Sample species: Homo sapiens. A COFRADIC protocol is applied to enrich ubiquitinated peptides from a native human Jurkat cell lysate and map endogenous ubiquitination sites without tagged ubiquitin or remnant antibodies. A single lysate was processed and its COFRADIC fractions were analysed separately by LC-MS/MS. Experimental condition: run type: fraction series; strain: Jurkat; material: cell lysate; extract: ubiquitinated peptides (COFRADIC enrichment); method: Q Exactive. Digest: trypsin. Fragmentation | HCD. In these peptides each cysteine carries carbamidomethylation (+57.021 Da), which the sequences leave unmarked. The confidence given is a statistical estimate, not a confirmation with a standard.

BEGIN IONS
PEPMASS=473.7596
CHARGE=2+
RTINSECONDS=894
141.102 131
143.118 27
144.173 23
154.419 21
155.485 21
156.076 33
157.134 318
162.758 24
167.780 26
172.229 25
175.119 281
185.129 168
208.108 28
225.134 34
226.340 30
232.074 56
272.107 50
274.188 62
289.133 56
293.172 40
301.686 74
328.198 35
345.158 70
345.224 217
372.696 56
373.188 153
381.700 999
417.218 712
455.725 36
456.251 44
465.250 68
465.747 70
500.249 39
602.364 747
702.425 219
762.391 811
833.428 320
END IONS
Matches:
- LACKEAVR	confident, 99%
Formula: C39H71N13O12S | Mass error: -2.0 ppm | Bonds covered: 6 of 7 | Organism: Homo sapiens | Measured neutral mass: 945.505 Da | Residues the ladder does not order: K4-E5
Matched peaks:
y1 +R	175.119
y2 +V	274.188
y3 +A	345.224
y5 +KE	602.364
y5^2+	301.686
y6 +C	762.391
y6^2+	381.700
y7 +A	833.428
y7^2+	417.218
b2 +LA	185.129
b3 +C	345.158
y3-17	328.198
y5-17^2+	293.172
y6-18^2+	372.696
y6-17^2+	373.188
a2	157.134
precursor-17^2+	465.250
internal-AC	232.074
internal-CK	289.133